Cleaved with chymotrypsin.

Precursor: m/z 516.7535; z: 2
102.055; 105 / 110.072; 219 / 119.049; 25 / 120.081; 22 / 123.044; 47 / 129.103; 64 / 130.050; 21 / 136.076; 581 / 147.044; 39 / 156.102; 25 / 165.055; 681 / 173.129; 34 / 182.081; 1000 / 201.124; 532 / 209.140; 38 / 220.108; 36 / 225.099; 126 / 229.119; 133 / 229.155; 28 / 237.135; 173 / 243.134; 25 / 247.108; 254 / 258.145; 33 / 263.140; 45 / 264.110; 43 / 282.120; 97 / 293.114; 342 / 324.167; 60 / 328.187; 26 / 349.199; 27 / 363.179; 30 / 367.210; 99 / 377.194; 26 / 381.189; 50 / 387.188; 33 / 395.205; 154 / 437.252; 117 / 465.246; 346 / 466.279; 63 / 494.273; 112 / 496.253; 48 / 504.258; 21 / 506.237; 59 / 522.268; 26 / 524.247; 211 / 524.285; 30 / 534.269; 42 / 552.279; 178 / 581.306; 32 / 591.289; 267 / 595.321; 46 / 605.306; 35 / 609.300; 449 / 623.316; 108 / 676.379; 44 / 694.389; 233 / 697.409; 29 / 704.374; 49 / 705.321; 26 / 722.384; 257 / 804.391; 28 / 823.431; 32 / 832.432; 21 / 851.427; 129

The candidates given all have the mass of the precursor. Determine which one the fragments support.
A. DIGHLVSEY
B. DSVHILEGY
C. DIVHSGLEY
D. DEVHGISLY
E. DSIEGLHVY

Candidate C, DIVHSGLEY.

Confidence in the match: near certain
Annotation:
182.08: y1
705.32: y6
804.39: y7
229.12: b2
328.19: b3
465.25: b4
552.28: b5
609.30: b6
722.38: b7
851.43: b8
293.11: y2-H2O
534.27: b5-H2O
591.29: b6-H2O
704.37: b7-H2O
201.12: a2
437.25: a4
524.29: a5
581.31: a6
694.39: a7
823.43: a8
209.14: VH-CO internal
225.10: HS internal
237.14: VH internal
243.13: LE internal
258.15: SGL internal
264.11: HSG-H2O internal
282.12: HSG internal
324.17: VHS internal
381.19: VHSG internal
387.19: SGLE internal
395.21: HSGL internal
102.06: imm. E
110.07: imm. H
136.08: imm. Y